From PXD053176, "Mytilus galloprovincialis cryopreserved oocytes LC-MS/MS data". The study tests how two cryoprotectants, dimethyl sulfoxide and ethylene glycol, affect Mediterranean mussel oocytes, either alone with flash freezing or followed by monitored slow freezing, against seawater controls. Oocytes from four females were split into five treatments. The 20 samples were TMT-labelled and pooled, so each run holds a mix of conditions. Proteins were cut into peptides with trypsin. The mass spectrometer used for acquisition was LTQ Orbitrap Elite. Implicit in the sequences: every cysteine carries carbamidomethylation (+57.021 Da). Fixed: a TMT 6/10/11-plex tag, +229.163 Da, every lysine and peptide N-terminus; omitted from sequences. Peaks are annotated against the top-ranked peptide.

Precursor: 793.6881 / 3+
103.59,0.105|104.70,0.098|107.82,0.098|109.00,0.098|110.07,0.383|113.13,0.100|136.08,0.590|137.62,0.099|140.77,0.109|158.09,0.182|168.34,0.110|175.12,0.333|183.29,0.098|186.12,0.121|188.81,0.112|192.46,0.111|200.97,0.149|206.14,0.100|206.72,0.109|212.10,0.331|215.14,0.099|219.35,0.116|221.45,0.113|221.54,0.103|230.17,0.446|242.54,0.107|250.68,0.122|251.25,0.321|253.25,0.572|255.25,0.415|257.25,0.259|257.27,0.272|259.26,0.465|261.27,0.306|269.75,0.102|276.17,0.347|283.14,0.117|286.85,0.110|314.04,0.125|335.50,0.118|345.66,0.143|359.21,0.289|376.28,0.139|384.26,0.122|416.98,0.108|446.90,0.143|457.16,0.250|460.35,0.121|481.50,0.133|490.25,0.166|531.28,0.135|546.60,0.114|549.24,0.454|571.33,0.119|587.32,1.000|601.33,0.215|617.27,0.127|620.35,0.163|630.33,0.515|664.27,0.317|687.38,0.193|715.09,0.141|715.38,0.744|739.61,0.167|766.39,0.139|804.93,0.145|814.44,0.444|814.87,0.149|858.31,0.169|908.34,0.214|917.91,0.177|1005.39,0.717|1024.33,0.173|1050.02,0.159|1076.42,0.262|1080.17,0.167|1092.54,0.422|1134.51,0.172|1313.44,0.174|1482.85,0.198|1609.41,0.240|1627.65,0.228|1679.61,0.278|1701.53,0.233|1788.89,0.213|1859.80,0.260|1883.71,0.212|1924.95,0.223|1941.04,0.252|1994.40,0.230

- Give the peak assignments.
  175.12: y1; 549.24: y4; 664.27: y5; 908.34: y7; 1005.39: y8; 1076.42: y9; 359.21: b1; 587.32: b3; 715.38: b4; 814.44: b5; 1092.54: b7; 158.09: y1-NH3; 687.38: a4; 283.14: internal PNA; 457.16: internal PEDD; 136.08: Y immonium; 230.17: tag ion

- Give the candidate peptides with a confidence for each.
  - ELDQVYDPNAPEDDMNER 0.99

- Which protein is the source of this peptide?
  Nucleobindin (MGAL_10B026134, A0A8B6D388), residues 272 to 289.

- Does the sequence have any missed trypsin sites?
  No, none.

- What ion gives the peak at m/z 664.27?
  It is y5 at m/z 664.27: the last 5 residues (DMNER), charge 1+.